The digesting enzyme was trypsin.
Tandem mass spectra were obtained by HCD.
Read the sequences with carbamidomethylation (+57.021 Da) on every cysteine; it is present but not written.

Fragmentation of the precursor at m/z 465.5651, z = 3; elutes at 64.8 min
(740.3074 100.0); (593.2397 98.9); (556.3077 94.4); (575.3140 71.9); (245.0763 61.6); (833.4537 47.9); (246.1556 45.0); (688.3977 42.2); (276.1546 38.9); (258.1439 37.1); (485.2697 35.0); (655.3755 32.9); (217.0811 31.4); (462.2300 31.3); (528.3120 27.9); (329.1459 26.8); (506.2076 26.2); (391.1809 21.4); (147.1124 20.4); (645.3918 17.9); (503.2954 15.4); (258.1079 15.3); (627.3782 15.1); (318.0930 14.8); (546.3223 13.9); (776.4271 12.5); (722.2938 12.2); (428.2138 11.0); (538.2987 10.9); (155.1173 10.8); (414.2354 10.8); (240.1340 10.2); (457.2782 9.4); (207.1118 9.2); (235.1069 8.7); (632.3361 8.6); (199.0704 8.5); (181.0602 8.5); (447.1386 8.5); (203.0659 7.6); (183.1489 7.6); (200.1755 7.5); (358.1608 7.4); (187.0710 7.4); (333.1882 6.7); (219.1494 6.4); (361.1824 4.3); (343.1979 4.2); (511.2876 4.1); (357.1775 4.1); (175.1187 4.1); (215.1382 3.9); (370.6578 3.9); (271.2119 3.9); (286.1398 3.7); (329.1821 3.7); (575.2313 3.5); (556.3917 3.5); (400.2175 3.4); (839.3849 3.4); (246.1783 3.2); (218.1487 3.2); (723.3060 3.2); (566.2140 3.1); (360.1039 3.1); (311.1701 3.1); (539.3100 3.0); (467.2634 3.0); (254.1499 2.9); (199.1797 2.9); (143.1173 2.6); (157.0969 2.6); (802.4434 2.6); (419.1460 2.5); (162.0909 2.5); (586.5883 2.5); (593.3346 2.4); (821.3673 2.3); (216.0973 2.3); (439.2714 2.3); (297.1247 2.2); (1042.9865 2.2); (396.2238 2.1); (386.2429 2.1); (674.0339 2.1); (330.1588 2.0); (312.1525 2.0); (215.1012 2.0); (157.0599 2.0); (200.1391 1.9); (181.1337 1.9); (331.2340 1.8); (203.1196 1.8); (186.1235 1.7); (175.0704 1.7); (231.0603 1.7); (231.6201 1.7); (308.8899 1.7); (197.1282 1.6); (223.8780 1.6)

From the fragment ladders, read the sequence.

Precursor (3+) at m/z 465.5651: neutral mass 1393.673 Da.

y ladder, read from the C-terminal end, beginning with water plus a proton (19.018):
y1 147.1124: +128.0946 = K
y2 276.1546: +129.0422 = E
y3 391.1809: +115.0263 = D
y4 506.2076: +115.0267 = D
y5 593.2397: +87.0321 = S
y6 740.3074: +147.0677 = F
What remains between the final y ion and the whole peptide (MH+)? 654.37 = a gap of unknown composition

b-ion series, N-terminus onward, starting at 1.007 (a proton):
b? 343.1979: +342.1906 = possibly R + W (order not shown)
b? 414.2354: +71.0375 = A
b? 485.2697: +71.0343 = A
b? 556.3077: +71.0380 = A
b? 655.3755: +99.0678 = V
b? 802.4434: +147.0679 = F

The steps fix <342.1906>AAAVFSDDEK, where a mass stands for residues that they leave open.

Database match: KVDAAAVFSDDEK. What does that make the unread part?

The gap of 342.1906 is KVD, calculated 342.190.
Peptide mass: 1393.673 Da (calculated).

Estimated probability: 99%
Peak identities: y1+ 147.11 | internal-SD-CO 175.07 | internal-DA 187.07 | a2+ 200.18 | internal-SD 203.07 | internal-FS-CO 207.11 | internal-VD 215.10 | internal-DE-CO 217.08 | internal-DD 231.06 | internal-FS 235.11 | internal-DE 245.08 | internal-DAA 258.11 | y2-H2O+ 258.14 | y2+ 276.15 | internal-VDA 286.14 | y5++ 297.12 | internal-SDD 318.09 | internal-DAAA 329.15 | b3+ 343.20 | internal-VDAA 357.18 | internal-DDE 360.10 | y6++ 370.66 | y3+ 391.18 | b4-H2O+ 396.22 | b4+ 414.24 | a5+ 457.28 | b5-H2O+ 467.26 | b5+ 485.27 | y4+ 506.21 | a6+ 528.31 | b6-H2O+ 538.30 | b6+ 556.31 | y5-H2O+ 575.23 | y5+ 593.24 | a7+ 627.38 | b7+ 655.38 | y6-H2O+ 722.29 | y6+ 740.31 | b8+ 802.44 | y7-H2O+ 821.37